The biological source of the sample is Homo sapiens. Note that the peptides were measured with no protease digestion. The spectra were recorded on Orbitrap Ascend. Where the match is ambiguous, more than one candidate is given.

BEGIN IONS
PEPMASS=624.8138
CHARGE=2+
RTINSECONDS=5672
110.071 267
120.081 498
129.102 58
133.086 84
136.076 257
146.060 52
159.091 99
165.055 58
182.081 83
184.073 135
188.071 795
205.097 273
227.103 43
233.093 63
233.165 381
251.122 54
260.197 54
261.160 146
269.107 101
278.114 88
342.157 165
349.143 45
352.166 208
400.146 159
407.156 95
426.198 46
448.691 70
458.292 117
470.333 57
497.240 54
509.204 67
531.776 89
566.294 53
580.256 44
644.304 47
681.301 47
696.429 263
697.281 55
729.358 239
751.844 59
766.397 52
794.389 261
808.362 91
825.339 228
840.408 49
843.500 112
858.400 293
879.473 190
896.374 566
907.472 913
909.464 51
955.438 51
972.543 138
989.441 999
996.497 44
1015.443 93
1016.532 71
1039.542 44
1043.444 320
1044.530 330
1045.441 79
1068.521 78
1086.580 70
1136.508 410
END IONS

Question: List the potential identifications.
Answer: YRMETILHW [98%]

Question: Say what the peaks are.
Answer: 110.071: imm. H, 136.076: imm. Y, 159.091: imm. W, 205.097: y1, 342.157: y2, 580.256: b4, 681.301: b5, 766.397: a6, 794.389: b6, 879.473: a7, 907.472: b7, 1016.532: a8, 1044.530: b8, 1068.521: y8-NH3
Another precursor seems to contribute: IFMEYRLDY/2 at m/z 625.30, with 182.081: y1, 261.160: b2, 566.294: y4, 729.358: y5, 840.408: b6, 858.400: y6, 989.441: y7, 1136.508: y8